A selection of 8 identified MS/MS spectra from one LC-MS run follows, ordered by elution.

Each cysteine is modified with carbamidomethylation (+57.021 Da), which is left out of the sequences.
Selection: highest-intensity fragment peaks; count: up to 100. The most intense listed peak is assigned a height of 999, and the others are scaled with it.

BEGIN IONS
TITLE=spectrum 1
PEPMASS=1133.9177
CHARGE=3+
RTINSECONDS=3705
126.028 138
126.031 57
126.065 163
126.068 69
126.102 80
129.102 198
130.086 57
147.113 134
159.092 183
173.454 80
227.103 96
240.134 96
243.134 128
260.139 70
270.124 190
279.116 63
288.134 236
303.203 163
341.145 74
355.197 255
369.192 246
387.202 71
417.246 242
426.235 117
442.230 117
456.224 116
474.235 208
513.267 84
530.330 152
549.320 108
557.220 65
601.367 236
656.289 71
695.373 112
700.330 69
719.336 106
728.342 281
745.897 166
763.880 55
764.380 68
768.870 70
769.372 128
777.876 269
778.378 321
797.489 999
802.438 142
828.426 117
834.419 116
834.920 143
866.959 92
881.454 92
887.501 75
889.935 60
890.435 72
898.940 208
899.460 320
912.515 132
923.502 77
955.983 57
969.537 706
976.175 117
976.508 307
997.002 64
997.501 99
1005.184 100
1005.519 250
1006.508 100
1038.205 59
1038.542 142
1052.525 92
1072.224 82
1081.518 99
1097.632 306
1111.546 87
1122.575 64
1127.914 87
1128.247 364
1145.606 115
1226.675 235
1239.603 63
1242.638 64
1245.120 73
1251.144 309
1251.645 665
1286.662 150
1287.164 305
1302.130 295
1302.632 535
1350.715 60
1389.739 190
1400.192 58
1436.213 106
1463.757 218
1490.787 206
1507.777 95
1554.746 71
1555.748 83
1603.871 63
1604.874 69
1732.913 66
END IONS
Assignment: WTVSPEKAPDQSEVIEITYEKGDPVALNGVK [99%]
Molecular formula: C152H239N37O51; Protein: Argininosuccinate synthase (argG, A0AA86ANM8); Observed mass: 3398.731 Da
Assignments: 797.489 -> y(8) | 969.537 -> y(10) | 1251.645 -> y(23)^2 isotope | 1302.632 -> b(23)^2 isotope | 1128.247 -> prec-NH3^3 | 778.378 -> b(14)^2 isotope | 899.460 -> b(8) | 1251.144 -> y(23)^2 | 1097.632 -> y(11) | 1287.164 -> y(24)^2 isotope | 1302.130 -> b(23)^2 | 728.342 -> b(13)^2 | 777.876 -> b(14)^2 | 355.197 -> internal-PEK | 1005.519 -> y(28)^3 isotope | 369.192 -> b(3)-H2O | 417.246 -> y(4) | 288.134 -> b(2) | 601.367 -> y(6) | 1226.675 -> y(12) | 1463.757 -> y(27)^2 | 898.940 -> b(16)^2 | 474.235 -> b(4) | 1490.787 -> y(14) | 129.102 -> y(1)-H2O | 1389.739 -> y(13) | 270.124 -> b(2)-H2O | 159.092 -> Imm-W | 745.897 -> y(14)^2 | 303.203 -> y(3) | 530.330 -> y(5) | 1286.662 -> y(24)^2 | 834.920 -> b(15)^2 isotope | 1038.542 -> y(29)^3 isotope | 802.438 -> y(15)^2 | 147.113 -> y(1) | 912.515 -> y(9) | 243.134 -> internal-IE | 769.372 -> b(14)-H2O^2 isotope | 442.230 -> internal-SPEK | 426.235 -> internal-PEKA | 828.426 -> b(7) | 456.224 -> b(4)-H2O | 834.419 -> b(15)^2 | 695.373 -> y(13)^2 | 549.320 -> y(11)^2 | 719.336 -> b(13)-H2O^2 | 1005.184 -> y(28)^3 | 997.501 -> b(18)-NH3^2 | 227.103 -> internal-PE | 866.959 -> y(16)^2 | 881.454 -> b(8)-H2O | 1127.914 -> prec-H2O^3 | 1111.546 -> b(10) | 1555.748 -> b(14) isotope | 923.502 -> y(17)^2 | 341.145 -> internal-PDQ | 890.435 -> b(16)-NH3^2 | 387.202 -> b(3) | 1554.746 -> b(14) | 656.289 -> internal-PDQSEV | 260.139 -> a(2) | 768.870 -> b(14)-H2O^2 | 700.330 -> b(6) | 1604.874 -> y(15) isotope | 1732.913 -> y(16) | 557.220 -> internal-PDQSE | 1242.638 -> y(23)-NH3^2 | 997.002 -> b(18)-H2O^2 | 1239.603 -> b(11) | 1603.871 -> y(15) | 889.935 -> b(16)-H2O^2 | 1350.715 -> y(25)^2 | 1038.205 -> y(29)^3 | 1400.192 -> b(25)^2 | 130.086 -> y(1)-NH3

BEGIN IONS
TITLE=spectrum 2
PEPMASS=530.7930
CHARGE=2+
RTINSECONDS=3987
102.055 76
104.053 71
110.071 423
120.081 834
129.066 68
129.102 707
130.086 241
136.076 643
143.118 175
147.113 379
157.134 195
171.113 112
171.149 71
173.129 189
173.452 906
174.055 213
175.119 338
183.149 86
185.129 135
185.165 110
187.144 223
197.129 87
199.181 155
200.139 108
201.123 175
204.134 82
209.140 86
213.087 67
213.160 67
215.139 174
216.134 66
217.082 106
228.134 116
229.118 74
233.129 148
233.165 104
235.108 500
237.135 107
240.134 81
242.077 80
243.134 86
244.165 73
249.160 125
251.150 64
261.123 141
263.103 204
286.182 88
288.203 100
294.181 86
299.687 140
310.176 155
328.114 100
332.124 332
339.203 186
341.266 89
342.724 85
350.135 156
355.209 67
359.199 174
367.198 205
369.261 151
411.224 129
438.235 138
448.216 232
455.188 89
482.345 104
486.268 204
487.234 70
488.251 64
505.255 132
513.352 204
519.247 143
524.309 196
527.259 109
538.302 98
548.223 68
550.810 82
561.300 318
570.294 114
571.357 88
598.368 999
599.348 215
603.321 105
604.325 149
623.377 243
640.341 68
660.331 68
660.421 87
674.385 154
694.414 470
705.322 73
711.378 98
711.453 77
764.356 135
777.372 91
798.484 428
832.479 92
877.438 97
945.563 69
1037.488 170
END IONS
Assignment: DFSIPNVLR [99%]
Molecular formula: C48H77N13O14; Protein: Putative nickel insertion protein (SMUL_1677, A0AA86AME7); Observed mass: 1059.571 Da
Assignments: 598.368 -> y(5) | 120.081 -> Imm-F | 235.108 -> a(2) | 798.484 -> y(7) | 175.119 -> y(1) | 332.124 -> b(3)-H2O | 263.103 -> b(2) | 350.135 -> b(3) | 369.261 -> y(3)-H2O | 299.687 -> y(5)^2 | 288.203 -> y(2) | 711.453 -> y(6)

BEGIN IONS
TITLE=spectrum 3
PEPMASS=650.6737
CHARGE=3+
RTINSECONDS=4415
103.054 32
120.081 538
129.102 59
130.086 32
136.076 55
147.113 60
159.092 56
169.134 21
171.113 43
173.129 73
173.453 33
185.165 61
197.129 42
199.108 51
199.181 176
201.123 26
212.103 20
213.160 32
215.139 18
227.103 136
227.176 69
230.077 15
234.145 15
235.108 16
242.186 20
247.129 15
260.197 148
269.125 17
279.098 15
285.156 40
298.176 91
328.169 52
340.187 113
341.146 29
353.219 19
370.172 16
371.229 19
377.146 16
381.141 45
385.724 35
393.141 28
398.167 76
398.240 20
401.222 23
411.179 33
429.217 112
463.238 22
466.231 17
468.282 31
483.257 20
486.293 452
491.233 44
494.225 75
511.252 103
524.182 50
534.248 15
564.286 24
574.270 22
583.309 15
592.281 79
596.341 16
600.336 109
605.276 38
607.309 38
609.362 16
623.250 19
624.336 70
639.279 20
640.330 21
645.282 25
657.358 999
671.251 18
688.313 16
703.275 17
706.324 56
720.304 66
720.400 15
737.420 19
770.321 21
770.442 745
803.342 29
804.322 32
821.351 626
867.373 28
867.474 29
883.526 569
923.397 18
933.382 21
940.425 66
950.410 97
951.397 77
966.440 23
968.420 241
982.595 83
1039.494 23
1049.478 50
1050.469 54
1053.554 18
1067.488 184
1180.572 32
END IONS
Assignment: TPVMYNDFVIIGNPELK [99%]
Molecular formula: C90H140N20O26S; Protein: ABC-type tungstate transport system, periplasmic binding protein (SMUL_2865, A0AA86AQK6); Observed mass: 1948.999 Da
Assignments: 657.358 -> y(6) | 770.442 -> y(7) | 821.351 -> b(7) | 883.526 -> y(8) | 120.081 -> Imm-F | 486.293 -> y(4) | 968.420 -> b(8) | 1067.488 -> b(9) | 199.181 -> internal-II-CO | 260.197 -> y(2) | 227.103 -> internal-PE | 340.187 -> internal-PEL | 429.217 -> b(4) | 600.336 -> y(5) | 950.410 -> b(8)-H2O | 298.176 -> b(3) | 982.595 -> y(9) | 592.281 -> b(5) | 951.397 -> b(8)-NH3 | 398.167 -> internal-GNPE | 227.176 -> internal-II | 720.304 -> internal-PVMYND | 940.425 -> a(8) | 185.165 -> internal-VI-CO | 147.113 -> y(1) | 129.102 -> y(1)-H2O | 706.324 -> b(6) | 136.076 -> Imm-Y | 1050.469 -> b(9)-NH3 | 328.169 -> internal-PVM | 199.108 -> b(2) | 1049.478 -> b(9)-H2O | 524.182 -> internal-MYND | 491.233 -> internal-PVMY | 171.113 -> a(2) | 197.129 -> internal-PV | 285.156 -> internal-IGN | 605.276 -> internal-PVMYN | 385.724 -> y(7)^2 | 213.160 -> internal-VI | 804.322 -> b(7)-NH3 | 130.086 -> y(1)-NH3 | 1180.572 -> b(10) | 468.282 -> y(4)-H2O | 341.146 -> internal-NPE | 803.342 -> b(7)-H2O | 393.141 -> internal-YND | 564.286 -> a(5) | 401.222 -> a(4) | 1039.494 -> a(9) | 574.270 -> b(5)-H2O | 169.134 -> internal-PV-CO | 640.330 -> y(6)-NH3 | 242.186 -> y(2)-H2O | 398.240 -> internal-IIGN | 212.103 -> internal-NP | 371.229 -> y(3)-H2O | 269.125 -> internal-GNP | 377.146 -> internal-NDF | 688.313 -> b(6)-H2O | 583.309 -> y(5)-NH3 | 230.077 -> internal-ND

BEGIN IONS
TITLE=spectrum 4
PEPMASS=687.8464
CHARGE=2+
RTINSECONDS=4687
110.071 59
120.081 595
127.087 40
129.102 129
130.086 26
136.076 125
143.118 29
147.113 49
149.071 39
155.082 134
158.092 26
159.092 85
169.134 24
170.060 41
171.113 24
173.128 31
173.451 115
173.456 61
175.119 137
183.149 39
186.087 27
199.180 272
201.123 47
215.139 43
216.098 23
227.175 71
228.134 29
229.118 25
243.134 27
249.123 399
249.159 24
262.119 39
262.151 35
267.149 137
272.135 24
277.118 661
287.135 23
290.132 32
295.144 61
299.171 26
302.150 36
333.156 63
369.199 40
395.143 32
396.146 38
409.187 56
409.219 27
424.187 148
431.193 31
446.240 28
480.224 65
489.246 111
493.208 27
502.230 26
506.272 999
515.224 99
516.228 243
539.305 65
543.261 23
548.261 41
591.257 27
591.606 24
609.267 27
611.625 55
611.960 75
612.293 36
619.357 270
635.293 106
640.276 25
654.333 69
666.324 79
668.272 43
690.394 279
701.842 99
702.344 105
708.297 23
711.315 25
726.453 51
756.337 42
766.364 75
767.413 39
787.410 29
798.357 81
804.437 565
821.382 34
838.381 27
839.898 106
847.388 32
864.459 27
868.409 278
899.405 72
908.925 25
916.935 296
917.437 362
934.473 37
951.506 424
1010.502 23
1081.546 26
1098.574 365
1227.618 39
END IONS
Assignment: FEFFNAIPFSR [99%]
Molecular formula: C68H91N15O16; Protein: Homoserine kinase (thrB, A0AA86E1C7); Observed mass: 1373.678 Da
Assignments: 506.272 -> y(4) | 277.118 -> b(2) | 120.081 -> Imm-F | 804.437 -> y(7) | 951.506 -> y(8) | 249.123 -> a(2) | 1098.574 -> y(9) | 690.394 -> y(6) | 619.357 -> y(5) | 424.187 -> b(3) | 267.149 -> internal-FF-CO | 175.119 -> y(1) | 489.246 -> y(4)-NH3 | 480.224 -> internal-FFNA | 333.156 -> internal-FNA | 295.144 -> internal-FF | 409.187 -> internal-FFN | 668.272 -> b(5)-NH3 | 756.337 -> b(6) | 262.119 -> internal-FN | 1227.618 -> y(10) | 934.473 -> y(8)-NH3 | 262.151 -> y(2) | 787.410 -> y(7)-NH3 | 446.240 -> internal-FNAI | 409.219 -> y(3) | 186.087 -> internal-NA | 299.171 -> internal-NAI | 1081.546 -> y(9)-NH3 | 158.092 -> y(1)-NH3

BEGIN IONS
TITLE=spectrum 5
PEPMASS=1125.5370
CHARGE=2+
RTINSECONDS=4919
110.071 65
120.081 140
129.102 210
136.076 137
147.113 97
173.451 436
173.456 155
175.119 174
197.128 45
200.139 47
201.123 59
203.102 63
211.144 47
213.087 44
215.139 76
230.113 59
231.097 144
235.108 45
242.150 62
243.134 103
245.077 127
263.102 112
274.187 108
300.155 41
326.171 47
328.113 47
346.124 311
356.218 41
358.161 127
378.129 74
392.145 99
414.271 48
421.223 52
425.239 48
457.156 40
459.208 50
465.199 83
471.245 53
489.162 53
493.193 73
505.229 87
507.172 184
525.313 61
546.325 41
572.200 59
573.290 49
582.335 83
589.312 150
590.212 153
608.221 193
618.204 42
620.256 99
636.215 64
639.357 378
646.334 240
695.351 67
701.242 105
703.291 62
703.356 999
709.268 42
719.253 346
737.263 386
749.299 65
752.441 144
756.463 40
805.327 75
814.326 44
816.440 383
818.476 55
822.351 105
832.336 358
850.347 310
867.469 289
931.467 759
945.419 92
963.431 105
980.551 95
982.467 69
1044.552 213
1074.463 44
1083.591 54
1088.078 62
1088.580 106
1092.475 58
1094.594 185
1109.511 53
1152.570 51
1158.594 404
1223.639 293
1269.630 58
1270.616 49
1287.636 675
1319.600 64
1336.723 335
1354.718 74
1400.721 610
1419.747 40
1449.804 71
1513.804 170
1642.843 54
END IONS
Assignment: TEDFDEIIENIDIGGPAM[Oxidation]VR [99%]
Molecular formula: C96H152N24O36S; Protein: Bifunctional purine biosynthesis protein PurH (purH, A0AA86AM24); Observed mass: 2249.059 Da
Assignments: 703.356 -> y(7) | 931.467 -> y(9) | 1287.636 -> y(12) | 1400.721 -> y(13) | 1158.594 -> y(11) | 737.263 -> b(6) | 816.440 -> y(8) | 639.357 -> y(7)-CH4SO | 832.336 -> b(7)-H2O | 719.253 -> b(6)-H2O | 1336.723 -> y(13)-CH4SO | 346.124 -> b(3) | 850.347 -> b(7) | 1223.639 -> y(12)-CH4SO | 867.469 -> y(9)-CH4SO | 646.334 -> y(6) | 1044.552 -> y(10) | 608.221 -> b(5) | 1094.594 -> y(11)-CH4SO | 507.172 -> internal-EDFD | 175.119 -> y(1) | 1513.804 -> y(14) | 590.212 -> b(5)-H2O | 589.312 -> y(5) | 231.097 -> b(2) | 752.441 -> y(8)-CH4SO | 120.081 -> Imm-F | 245.077 -> internal-ED | 358.161 -> internal-DEI | 263.102 -> internal-DF | 274.187 -> y(2) | 822.351 -> a(7) | 963.431 -> b(8) | 243.134 -> internal-EI | 392.145 -> internal-EDF | 980.551 -> y(10)-CH4SO | 945.419 -> b(8)-H2O | 505.229 -> internal-FDEI | 582.335 -> y(6)-CH4SO | 465.199 -> a(4) | 215.139 -> internal-EI-CO | 378.129 -> internal-DFD | 493.193 -> b(4) | 1449.804 -> y(14)-CH4SO | 1319.600 -> b(11) | 203.102 -> a(2) | 525.313 -> y(5)-CH4SO | 1269.630 -> y(12)-H2O | 1092.475 -> b(9) | 1642.843 -> y(15) | 471.245 -> internal-DEII | 421.223 -> y(3) | 1270.616 -> y(12)-NH3 | 328.113 -> b(3)-H2O | 235.108 -> internal-DF-CO | 213.087 -> b(2)-H2O | 1074.463 -> b(9)-H2O | 709.268 -> a(6) | 356.218 -> internal-EII

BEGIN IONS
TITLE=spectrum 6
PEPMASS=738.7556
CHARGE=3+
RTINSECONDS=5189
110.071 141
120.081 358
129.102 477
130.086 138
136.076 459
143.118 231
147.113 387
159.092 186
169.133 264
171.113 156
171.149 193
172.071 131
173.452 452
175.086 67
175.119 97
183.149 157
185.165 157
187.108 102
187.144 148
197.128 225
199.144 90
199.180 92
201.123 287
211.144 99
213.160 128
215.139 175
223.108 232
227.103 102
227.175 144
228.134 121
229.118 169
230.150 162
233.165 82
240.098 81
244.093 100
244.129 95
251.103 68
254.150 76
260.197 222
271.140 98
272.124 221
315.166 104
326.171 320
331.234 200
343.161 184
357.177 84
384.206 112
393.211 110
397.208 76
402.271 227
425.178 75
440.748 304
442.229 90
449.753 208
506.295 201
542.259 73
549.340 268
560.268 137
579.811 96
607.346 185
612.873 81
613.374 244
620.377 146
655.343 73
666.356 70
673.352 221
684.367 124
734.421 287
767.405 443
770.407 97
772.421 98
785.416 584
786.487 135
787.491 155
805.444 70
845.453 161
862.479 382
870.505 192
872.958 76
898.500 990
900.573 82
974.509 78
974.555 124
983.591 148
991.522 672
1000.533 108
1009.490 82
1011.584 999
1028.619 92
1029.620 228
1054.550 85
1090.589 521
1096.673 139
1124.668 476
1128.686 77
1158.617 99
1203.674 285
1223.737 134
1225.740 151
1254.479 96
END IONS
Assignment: LRDEGITILLVEQNAFAALK [99%]
Molecular formula: C100H168N26O30; Observed mass: 2213.245 Da
Assignments: 1011.584 -> b(9) | 898.500 -> b(8) | 991.522 -> y(9) | 785.416 -> b(7) | 1090.589 -> y(10) | 129.102 -> y(1)-H2O | 1124.668 -> b(10) | 767.405 -> b(7)-H2O | 147.113 -> y(1) | 862.479 -> y(8) | 120.081 -> Imm-F | 440.748 -> b(8)-H2O^2 | 734.421 -> y(7) | 201.123 -> internal-VE-CO | 1203.674 -> y(11) | 549.340 -> y(5) | 143.118 -> internal-GI-CO | 402.271 -> y(4) | 197.128 -> internal-IT-H2O | 260.197 -> y(2) | 449.753 -> b(8)^2 | 506.295 -> b(9)^2 | 331.234 -> y(3) | 870.505 -> a(8) | 215.139 -> internal-IT | 229.118 -> internal-VE | 845.453 -> y(8)-NH3 | 185.165 -> internal-LV-CO | 171.113 -> internal-GI | 187.144 -> internal-IT-CO | 983.591 -> a(9) | 620.377 -> y(6) | 227.175 -> internal-IL | 1096.673 -> a(10) | 130.086 -> y(1)-NH3 | 1223.737 -> b(11) | 213.160 -> internal-LV | 684.367 -> b(6) | 384.206 -> b(7)-H2O^2 | 393.211 -> b(7)^2 | 199.180 -> internal-IL-CO | 357.177 -> internal-VEQ | 666.356 -> b(6)-H2O

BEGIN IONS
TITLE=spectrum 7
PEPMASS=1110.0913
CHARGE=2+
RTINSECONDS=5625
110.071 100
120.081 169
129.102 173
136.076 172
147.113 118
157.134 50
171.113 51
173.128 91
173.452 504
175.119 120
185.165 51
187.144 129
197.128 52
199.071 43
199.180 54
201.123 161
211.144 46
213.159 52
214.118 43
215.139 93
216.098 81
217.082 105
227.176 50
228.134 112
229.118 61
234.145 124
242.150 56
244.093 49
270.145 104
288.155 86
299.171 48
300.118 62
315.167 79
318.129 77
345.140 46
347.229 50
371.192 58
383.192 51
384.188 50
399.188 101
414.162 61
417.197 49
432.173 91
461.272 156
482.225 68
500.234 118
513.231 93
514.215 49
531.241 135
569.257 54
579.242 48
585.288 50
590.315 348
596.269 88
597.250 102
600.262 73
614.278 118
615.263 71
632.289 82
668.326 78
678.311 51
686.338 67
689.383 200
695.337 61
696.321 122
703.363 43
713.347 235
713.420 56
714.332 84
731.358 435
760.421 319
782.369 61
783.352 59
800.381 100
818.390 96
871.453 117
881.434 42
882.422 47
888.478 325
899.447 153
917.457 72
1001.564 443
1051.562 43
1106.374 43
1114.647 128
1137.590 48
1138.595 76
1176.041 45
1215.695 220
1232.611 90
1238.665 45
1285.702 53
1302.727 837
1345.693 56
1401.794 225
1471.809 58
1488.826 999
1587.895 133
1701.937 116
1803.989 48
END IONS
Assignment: SLSETNVSVSTIIQAVENISK [99%]
Molecular formula: C94H163N25O36; Protein: Methyl-accepting chemotaxis protein (SMUL_1715, A0AA86DZM8); Observed mass: 2218.168 Da
Assignments: 1488.826 -> y(14) | 1302.727 -> y(12) | 1001.564 -> y(9) | 731.358 -> b(7) | 590.315 -> y(5) | 888.478 -> y(8) | 760.421 -> y(7) | 713.347 -> b(7)-H2O | 1401.794 -> y(13) | 1215.695 -> y(11) | 689.383 -> y(6) | 129.102 -> y(1)-H2O | 201.123 -> b(2) | 461.272 -> y(4) | 899.447 -> b(9)-H2O | 1587.895 -> y(15) | 187.144 -> internal-TI-CO | 1114.647 -> y(10) | 234.145 -> y(2) | 614.278 -> b(6)-H2O | 500.234 -> b(5)-H2O | 147.113 -> y(1) | 871.453 -> y(8)-NH3 | 1701.937 -> y(16) | 228.134 -> internal-NI | 217.082 -> internal-SE | 270.145 -> b(3)-H2O | 399.188 -> b(4)-H2O | 800.381 -> b(8)-H2O | 818.390 -> b(8) | 215.139 -> internal-TI | 173.128 -> a(2) | 432.173 -> internal-SETN | 288.155 -> b(3) | 714.332 -> b(7)-NH3 | 632.289 -> b(6) | 216.098 -> internal-TN | 315.167 -> internal-TNV | 318.129 -> internal-SET | 917.457 -> b(9) | 615.263 -> b(6)-NH3 | 300.118 -> internal-SET-H2O | 229.118 -> internal-VE | 1471.809 -> y(14)-NH3 | 242.150 -> internal-IQ | 199.180 -> internal-II-CO | 1285.702 -> y(12)-NH3 | 197.128 -> internal-TI-H2O | 171.113 -> internal-AV | 227.176 -> internal-II | 347.229 -> y(3) | 244.093 -> internal-EN | 417.197 -> b(4) | 299.171 -> internal-QAV | 345.140 -> internal-ETN | 199.071 -> internal-SE-H2O | 214.118 -> internal-NV | 703.363 -> a(7)

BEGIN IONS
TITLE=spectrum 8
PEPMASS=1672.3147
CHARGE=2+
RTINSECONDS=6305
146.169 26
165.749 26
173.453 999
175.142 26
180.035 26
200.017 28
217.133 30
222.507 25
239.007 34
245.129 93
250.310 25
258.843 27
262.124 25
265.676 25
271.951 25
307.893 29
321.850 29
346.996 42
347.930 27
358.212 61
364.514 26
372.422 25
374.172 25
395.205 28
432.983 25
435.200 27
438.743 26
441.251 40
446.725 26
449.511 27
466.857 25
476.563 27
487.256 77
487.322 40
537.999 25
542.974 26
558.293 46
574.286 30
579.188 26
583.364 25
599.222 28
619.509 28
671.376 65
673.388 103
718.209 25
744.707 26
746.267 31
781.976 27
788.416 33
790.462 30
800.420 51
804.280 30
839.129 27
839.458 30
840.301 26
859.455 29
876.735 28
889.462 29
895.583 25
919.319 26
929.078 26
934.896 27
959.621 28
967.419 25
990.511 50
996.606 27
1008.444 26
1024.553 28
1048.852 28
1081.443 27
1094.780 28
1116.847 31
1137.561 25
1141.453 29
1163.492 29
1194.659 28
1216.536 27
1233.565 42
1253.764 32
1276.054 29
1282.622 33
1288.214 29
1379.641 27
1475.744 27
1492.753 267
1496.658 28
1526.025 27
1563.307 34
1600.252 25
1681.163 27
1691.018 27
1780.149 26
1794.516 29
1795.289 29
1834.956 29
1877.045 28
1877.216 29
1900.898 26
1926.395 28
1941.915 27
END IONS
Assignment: ALEPFIESTFDEMDLIPIEYTTDGENILK [90%]
Molecular formula: C151H231N31O52S; Protein: Bacteriophage Mx8 p63 C-terminal domain-containing protein (SMUL_1796, A0AA86ALX3); Observed mass: 3342.615 Da
Assignments: 1492.753 -> y(13) | 673.388 -> y(6) | 671.376 -> b(6) | 800.420 -> b(7) | 990.511 -> y(9) | 558.293 -> b(5) | 487.322 -> y(4) | 1282.622 -> y(11) | 788.416 -> y(7) | 889.462 -> y(8) | 1379.641 -> b(12)

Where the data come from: Species in the dataset: Sulfurospirillum multivorans and Sulfurospirillum cavolei NBRC 109482. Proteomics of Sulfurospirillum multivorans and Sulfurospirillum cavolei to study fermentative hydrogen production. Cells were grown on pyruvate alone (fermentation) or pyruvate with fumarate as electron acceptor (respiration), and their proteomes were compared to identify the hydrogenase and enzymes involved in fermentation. Conditions of this sample: material: cells; extract: crude extract, short SDS gel cleanup. Protease: trypsin. Run on Orbitrap Fusion, fragmented with HCD.